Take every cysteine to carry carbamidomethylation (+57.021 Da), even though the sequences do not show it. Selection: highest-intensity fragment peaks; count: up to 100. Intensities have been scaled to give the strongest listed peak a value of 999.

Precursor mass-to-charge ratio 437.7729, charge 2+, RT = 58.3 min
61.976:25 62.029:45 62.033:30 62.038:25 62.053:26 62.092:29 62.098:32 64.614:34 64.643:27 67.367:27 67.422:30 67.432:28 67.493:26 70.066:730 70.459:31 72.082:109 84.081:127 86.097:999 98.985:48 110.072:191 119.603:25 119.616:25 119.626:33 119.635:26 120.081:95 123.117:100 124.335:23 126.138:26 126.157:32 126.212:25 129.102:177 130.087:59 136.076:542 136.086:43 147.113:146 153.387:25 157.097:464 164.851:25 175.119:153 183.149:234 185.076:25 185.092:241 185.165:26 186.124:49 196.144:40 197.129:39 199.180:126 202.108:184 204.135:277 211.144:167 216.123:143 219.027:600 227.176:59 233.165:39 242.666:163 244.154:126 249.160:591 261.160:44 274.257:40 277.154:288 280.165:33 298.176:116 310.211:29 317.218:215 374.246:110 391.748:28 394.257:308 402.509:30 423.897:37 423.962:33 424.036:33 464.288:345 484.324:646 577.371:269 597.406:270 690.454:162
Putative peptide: SPLIFLGK
Probability correct: 99%
Modifications: none
Molecular formula: C43H71N9O10
Calculated mass: 873.5324 Da
Explained intensity: 52%
Bonds covered: 7 of 7
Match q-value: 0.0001
Source protein: Frizzled-2 (fz2, Q9VVX3)
Position in protein: 259-266
Species: Drosophila melanogaster
Residues the ladder does not order: none
Marked peaks: 70.066: imm P | 84.081: imm K-NH3 | 86.097: imm L/I | 120.081: imm F | 129.102: y1-H2O | 130.087: y1-NH3 | 147.113: y1 | 157.097: a2 | 183.149: PL-CO internal | 185.092: b2 | 186.124: y2-H2O | 199.180: LI-CO internal | 204.135: y2 | 211.144: PL internal | 227.176: LI internal | 233.165: IF-CO internal | 261.160: IF internal | 280.165: b3-H2O | 298.176: b3 | 317.218: y3 | 374.246: LIF internal | 394.257: y7++ | 464.288: y4 | 577.371: y5 | 690.454: y6

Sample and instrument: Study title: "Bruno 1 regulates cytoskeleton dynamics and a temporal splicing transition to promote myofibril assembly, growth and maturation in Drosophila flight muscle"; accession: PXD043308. The sample material stems from Drosophila melanogaster. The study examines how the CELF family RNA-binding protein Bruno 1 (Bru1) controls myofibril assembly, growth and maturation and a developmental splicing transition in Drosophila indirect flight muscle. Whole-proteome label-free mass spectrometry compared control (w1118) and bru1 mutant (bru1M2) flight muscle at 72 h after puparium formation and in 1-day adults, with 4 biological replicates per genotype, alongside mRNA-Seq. Experimental condition: material: flight muscle. Protein digestion was performed with trypsin. Spectra were recorded on Q Exactive HF using HCD fragmentation.